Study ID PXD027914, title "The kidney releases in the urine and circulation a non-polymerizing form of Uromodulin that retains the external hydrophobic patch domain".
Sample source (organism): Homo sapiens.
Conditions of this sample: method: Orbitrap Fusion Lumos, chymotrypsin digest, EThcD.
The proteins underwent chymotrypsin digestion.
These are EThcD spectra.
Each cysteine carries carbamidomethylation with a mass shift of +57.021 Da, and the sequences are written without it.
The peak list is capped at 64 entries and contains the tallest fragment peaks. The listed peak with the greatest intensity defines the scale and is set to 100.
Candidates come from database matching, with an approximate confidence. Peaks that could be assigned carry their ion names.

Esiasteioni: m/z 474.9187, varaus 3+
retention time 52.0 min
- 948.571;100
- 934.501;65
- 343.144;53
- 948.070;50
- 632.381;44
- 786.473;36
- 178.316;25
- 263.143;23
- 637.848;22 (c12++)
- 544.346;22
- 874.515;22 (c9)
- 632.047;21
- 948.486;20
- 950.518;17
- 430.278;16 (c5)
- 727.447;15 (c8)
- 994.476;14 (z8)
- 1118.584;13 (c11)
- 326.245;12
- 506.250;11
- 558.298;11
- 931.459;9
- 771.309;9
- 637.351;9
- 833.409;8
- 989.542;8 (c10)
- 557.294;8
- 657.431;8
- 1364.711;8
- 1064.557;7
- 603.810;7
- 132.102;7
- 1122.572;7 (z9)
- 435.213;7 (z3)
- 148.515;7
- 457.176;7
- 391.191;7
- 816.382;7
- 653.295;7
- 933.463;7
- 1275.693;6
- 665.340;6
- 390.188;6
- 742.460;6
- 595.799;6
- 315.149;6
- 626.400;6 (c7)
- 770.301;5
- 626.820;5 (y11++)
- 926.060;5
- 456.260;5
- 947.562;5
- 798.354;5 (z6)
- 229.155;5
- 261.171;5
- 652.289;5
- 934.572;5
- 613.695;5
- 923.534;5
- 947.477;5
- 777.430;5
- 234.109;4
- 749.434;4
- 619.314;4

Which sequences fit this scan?
VAGGKVPTFDERF
Reliability: 0.99